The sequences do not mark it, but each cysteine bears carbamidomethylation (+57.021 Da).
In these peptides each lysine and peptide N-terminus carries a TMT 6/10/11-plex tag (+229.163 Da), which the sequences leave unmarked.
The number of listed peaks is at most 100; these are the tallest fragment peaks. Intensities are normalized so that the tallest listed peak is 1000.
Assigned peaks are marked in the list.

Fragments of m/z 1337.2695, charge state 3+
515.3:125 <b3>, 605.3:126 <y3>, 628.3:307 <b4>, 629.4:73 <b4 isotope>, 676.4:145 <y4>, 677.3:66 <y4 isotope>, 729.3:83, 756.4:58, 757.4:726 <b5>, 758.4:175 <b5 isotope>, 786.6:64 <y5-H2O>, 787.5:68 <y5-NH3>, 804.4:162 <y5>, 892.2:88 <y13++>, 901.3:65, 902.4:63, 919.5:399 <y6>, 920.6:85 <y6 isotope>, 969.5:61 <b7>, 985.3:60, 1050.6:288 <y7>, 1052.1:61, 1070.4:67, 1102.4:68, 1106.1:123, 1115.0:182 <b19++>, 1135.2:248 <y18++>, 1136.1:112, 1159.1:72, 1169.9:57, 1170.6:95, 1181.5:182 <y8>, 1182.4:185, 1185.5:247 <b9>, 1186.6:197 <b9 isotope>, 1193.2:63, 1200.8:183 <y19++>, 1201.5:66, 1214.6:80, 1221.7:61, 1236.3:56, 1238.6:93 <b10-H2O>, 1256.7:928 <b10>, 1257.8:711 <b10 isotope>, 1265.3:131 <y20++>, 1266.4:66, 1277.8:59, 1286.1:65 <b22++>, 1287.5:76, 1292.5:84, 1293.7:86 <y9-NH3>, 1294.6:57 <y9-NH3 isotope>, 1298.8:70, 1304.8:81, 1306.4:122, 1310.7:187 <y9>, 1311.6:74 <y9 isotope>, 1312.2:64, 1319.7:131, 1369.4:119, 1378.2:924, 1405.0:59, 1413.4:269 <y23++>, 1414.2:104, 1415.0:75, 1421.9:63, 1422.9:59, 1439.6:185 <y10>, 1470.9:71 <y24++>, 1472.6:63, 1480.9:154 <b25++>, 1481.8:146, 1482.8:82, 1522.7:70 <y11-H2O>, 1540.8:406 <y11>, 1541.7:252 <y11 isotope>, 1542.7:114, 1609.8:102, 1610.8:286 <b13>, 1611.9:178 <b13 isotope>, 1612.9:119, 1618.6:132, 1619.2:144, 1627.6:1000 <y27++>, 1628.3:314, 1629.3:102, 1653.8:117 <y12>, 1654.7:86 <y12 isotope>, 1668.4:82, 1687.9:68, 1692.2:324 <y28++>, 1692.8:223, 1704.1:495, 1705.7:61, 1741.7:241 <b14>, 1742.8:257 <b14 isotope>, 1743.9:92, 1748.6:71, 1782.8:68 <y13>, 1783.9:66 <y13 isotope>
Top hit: EGVIEPDTDAPQEMGDENAEITEEMMDQANDK (99%)
Modifications: only the fixed ones
Formula: C158[13C]8H263N39[15N]2O67S3
Share of listed intensity explained: 64%
Cleavages seen: 21 of 31
Organism: Homo sapiens
Neutral mass: 4008.787 Da

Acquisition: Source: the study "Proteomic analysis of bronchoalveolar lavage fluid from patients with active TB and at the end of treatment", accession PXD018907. Organism of origin: Homo sapiens. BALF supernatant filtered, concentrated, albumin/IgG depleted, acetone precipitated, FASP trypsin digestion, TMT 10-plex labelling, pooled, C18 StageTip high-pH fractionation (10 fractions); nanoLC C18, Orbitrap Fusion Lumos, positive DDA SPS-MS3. The sample: material: bronchoalveolar lavage fluid supernatant; mixed groups: active TB pretreatment and end of treatment in one TMT set; extract: albumin and IgG depleted, C18 StageTip fractionated peptides; fraction: fraction 2. The digest was prepared with trypsin. Fragmentation: CID; instrument: Orbitrap Fusion Lumos. MS2 resolution: low (0.5 m/z tolerance).